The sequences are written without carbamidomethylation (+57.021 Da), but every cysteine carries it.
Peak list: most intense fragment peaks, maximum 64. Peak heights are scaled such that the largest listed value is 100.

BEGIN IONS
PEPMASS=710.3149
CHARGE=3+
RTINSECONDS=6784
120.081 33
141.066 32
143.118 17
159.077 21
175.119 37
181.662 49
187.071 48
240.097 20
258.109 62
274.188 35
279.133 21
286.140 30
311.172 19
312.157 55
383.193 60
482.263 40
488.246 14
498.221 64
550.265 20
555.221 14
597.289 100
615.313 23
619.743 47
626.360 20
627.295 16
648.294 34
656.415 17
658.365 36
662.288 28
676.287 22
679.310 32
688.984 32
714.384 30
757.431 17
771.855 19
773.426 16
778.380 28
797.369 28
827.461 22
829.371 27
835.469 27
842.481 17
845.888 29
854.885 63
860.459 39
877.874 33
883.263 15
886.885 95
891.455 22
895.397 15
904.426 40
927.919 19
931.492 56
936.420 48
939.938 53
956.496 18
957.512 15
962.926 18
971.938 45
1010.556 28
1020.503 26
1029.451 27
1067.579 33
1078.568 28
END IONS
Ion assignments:
m/z 175.119: y1
m/z 274.188: y2
m/z 550.265: y4
m/z 679.310: y5
m/z 778.380: y6
m/z 891.455: y7
m/z 1020.503: y8
m/z 771.855: y12²⁺
m/z 829.371: y13²⁺
m/z 886.885: y14²⁺
m/z 936.420: y15²⁺
m/z 971.938: y16²⁺
m/z 648.294: y16³⁺
m/z 1029.451: y17²⁺
m/z 187.071: b2
m/z 258.109: b3
m/z 883.263: b8
m/z 615.313: y5-CH4SO
m/z 662.288: y5-NH3
m/z 714.384: y6-CH4SO
m/z 827.461: y7-CH4SO
m/z 797.369: y13-CH4SO²⁺
m/z 854.885: y14-CH4SO²⁺
m/z 877.874: y14-H2O²⁺
m/z 939.938: y16-CH4SO²⁺
m/z 962.926: y16-H2O²⁺
m/z 240.097: b3-H2O
m/z 159.077: a2
m/z 688.984: precursor-CH4SO³⁺
m/z 286.140: DAV internal
Matches:
- ADAVDDEELLELVEM(ox)EVR + a calcium ion in place of two protons (+37.947 Da) (site open), probability 90%
Source protein: Elongation factor Tu (tuf, P9WNN1)
Organism: Mycobacterium tuberculosis
Measured neutral mass: 2127.923 Da

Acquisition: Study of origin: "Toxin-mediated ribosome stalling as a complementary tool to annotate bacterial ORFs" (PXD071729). This one is from Mycobacterium tuberculosis H37Rv. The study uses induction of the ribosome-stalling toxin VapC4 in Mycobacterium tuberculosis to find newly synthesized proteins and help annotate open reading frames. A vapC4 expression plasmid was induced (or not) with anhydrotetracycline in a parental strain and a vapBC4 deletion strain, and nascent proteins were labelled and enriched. The peptides result from digestion with trypsin. The spectra were recorded on Orbitrap Eclipse.